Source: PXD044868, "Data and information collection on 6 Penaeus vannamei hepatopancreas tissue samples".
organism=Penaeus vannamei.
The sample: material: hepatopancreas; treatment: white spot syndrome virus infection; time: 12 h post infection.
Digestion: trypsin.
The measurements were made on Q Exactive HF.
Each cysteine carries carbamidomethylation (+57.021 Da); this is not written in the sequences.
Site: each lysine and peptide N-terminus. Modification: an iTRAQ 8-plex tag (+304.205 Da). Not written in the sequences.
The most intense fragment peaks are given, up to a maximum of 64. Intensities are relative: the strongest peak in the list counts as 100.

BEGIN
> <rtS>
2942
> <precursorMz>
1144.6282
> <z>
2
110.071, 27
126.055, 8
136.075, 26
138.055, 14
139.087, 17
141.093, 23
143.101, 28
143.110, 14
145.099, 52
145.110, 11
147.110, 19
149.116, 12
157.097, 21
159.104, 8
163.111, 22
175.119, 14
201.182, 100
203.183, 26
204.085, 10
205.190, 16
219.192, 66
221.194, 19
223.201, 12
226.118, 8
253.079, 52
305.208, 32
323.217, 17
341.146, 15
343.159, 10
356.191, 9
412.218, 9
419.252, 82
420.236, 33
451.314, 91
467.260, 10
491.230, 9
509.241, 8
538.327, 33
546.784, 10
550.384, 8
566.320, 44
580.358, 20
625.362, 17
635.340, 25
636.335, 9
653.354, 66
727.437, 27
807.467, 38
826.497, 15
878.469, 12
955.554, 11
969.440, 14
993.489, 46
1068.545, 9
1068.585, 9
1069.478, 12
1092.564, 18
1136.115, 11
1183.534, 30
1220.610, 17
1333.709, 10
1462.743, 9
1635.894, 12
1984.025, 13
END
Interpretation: NFSPQDVQLEVFEK, 0.99
Modified residues: only the fixed ones
Calculated mass: 2287.2310 Da
Precursor error: +4.8 ppm
Bond coverage: 12 of 13
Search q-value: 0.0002
Taxon: Penaeus vannamei
Precursor neutral mass: 2287.242 Da
Order taken from the database: P4-Q5
Marked peaks: 451.314 = y_1; 580.358 = y_2; 727.437 = y_3; 826.497 = y_4; 955.554 = y_5; 1635.894 = y_11; 419.252 = b_1; 566.320 = b_2; 653.354 = b_3; 878.469 = b_5; 993.489 = b_6; 1092.564 = b_7; 1220.610 = b_8; 1333.709 = b_9; 1462.743 = b_10; 635.340 = b_3-H2O; 636.335 = b_3-NH3; 538.327 = a_2; 625.362 = a_3; 1136.115 = precursor-NH3^2+; 341.146 = internal PQD; 343.159 = internal QDV